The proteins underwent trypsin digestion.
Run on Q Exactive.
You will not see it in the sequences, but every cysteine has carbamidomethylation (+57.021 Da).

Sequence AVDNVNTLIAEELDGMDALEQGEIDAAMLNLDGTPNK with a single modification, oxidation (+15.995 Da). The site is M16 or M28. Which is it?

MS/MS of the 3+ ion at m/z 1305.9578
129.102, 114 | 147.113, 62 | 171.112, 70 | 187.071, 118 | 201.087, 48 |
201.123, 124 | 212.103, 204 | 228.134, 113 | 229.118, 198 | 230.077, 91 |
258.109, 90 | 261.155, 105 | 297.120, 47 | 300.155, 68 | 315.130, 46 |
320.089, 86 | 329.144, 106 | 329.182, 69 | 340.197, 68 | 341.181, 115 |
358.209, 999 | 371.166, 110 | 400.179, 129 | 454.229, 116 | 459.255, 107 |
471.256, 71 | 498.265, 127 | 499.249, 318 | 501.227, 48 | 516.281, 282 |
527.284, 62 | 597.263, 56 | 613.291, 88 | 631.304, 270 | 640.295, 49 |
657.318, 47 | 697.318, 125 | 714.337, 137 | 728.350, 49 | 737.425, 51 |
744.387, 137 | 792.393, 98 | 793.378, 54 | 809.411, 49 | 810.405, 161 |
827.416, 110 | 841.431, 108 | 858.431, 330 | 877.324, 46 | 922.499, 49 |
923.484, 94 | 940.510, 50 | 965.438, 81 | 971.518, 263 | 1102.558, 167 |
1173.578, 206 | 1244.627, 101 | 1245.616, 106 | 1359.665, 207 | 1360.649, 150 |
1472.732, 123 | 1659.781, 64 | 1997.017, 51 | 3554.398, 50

Site: M16. Peptide: AVDNVNTLIAEELDGM[+15.9949]DALEQGEIDAAMLNLDGTPNK. Localization to M16 is in line with y10 at 1102.558, y11 at 1173.578 and y13 at 1359.665; localization to M28 is not.

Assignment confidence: very strong
Ions assigned: 147.113 (y1); 261.155 (y2); 358.209 (y3); 459.255 (y4); 516.281 (y5); 631.304 (y6); 744.387 (y7); 858.431 (y8); 971.518 (y9); 1102.558 (y10); 1173.578 (y11); 1244.627 (y12); 1359.665 (y13); 1472.732 (y14); 171.112 (b2); 400.179 (b4); 499.249 (b5); 613.291 (b6); 714.337 (b7); 827.416 (b8); 940.510 (b9); 129.102 (y1-H2O); 340.197 (y3-H2O); 341.181 (y3-NH3); 498.265 (y5-H2O); 728.350 (y14-NH3^2+); 792.393 (y15-H2O^2+); 697.318 (b7-NH3); 809.411 (b8-H2O); 810.405 (b8-NH3); 922.499 (b9-H2O); 923.484 (b9-NH3); 471.256 (a5); 187.071 (int DA); 201.087 (int AE); 201.123 (int LD-CO); 212.103 (int PN); 228.134 (int LN); 229.118 (int LD); 230.077 (int DN); 258.109 (int EQ); 297.120 (int EQG-H2O); 300.155 (int DAL); 315.130 (int EQG); 320.089 (int DGM[+15.9949]); 329.144 (int VDN); 329.182 (int NTL)